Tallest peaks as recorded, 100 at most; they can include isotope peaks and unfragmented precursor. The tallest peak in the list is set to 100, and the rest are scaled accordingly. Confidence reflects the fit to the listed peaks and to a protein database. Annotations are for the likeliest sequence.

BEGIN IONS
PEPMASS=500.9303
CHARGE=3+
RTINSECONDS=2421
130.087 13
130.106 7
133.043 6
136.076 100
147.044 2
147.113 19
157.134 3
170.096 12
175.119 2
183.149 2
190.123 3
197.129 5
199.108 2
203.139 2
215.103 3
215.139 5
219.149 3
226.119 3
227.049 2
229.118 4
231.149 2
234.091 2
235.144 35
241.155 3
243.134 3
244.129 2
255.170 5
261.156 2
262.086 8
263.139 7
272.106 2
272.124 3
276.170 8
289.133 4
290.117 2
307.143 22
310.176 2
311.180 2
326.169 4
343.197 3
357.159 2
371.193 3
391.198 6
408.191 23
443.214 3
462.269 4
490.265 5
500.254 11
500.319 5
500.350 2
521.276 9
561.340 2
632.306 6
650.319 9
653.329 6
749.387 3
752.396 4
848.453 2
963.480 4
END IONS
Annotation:
imm. Y: 136.076
a2: 235.144
y3: 408.191
y2: 307.143
y1: 147.113
y1-NH3: 130.087
y5: 650.319
y4: 521.276
internal FK: 276.170
internal TC[+57.0215]: 262.086
b2: 263.139
b5: 653.329
internal FKD: 391.198
imm. C(cam): 133.043
y5-H2O: 632.306
internal IT: 215.139
internal VFKD: 490.265
internal IT-H2O: 197.129
y8: 963.480
y2-H2O: 289.133
b6: 752.396
internal VE: 229.118
y6: 749.387
internal DV: 215.103
internal KDV: 343.197
internal EI: 243.134
internal DVVE: 443.214
internal KD: 244.129
y2-NH3: 290.117
y7: 848.453
internal TC[+57.0215]-CO: 234.091
Proposed sequence: YVFKDVVEITC[+57.0215]K
Probability correct: 0.99
Modified residues: carbamidomethylation on C11
Chemical formula: C69H109N15O20S
Cleavages seen: 9 of 11
From protein: Complement C1s subcomponent (C1S, A0A9L0SXE9)
Taxon: Equus caballus

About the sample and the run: Species: Equus caballus. Synovial fluid treated with hyaluronidase, low-abundance proteins enriched with ProteoMiner beads, on-bead trypsin digestion with RapiGest; nano-LC C18 2 h gradient, Q Exactive HF positive DDA top12 HCD; Progenesis QI label-free quantification. Sample details: material: synovial fluid; health: osteoarthritis; extract: ProteoMiner low-abundance protein enrichment, on-bead tryptic digest. The protease here was trypsin.